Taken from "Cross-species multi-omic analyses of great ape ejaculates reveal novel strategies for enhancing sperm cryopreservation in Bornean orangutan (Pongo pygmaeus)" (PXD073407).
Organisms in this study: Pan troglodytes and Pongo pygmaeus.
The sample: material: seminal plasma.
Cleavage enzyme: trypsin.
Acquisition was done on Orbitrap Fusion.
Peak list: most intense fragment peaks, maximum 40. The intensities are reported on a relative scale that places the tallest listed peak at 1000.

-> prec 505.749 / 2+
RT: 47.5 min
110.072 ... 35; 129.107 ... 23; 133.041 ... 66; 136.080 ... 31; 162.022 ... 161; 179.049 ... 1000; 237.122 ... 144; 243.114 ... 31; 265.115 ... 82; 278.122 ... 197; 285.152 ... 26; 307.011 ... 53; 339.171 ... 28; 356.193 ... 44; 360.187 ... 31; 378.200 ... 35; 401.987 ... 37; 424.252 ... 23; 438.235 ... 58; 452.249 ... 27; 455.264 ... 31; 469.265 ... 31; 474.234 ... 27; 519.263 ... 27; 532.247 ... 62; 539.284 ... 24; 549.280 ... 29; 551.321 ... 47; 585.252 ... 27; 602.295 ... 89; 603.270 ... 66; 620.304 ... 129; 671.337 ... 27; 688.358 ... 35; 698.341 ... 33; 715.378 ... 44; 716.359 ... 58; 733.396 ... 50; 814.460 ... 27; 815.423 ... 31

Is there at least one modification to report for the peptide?
Yes; carbamidomethylation on C9.

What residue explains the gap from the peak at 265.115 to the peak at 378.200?
Subtraction gives 113.085, which matches the residue mass of leucine or isoleucine (L/I) (113.084).

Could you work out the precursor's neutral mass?
In daltons, 1009.483, from (m/z − 1.00728) × 2.

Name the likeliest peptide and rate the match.
TYLGNALVC[+57.0215] [99%]

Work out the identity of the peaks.
y(1) 179.05, a(2) 237.12, b(2) 265.12, y(2) 278.12, internal LGNA 356.19, b(3)-18 360.19, b(3) 378.20, b(5)-17 532.25, b(6)-18 602.30, b(6)-17 603.27, b(6) 620.30, b(7)-18 715.38, b(7)-17 716.36, b(7) 733.40, b(8)-18 814.46, b(8)-17 815.42

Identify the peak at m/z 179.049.
What appears at m/z 179.049 is y(1), namely the last residue (C), charge 1+.

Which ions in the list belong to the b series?
b2, b3, b6 and b7.

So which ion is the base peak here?
The signal at m/z 179.049 is annotated y(1): the last residue (C), charge 1+.

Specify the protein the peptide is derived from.
Fibronectin (FN1, A0A6D2WFV4, Pan troglodytes), residues 68 to 76 (shared; other genes: 1).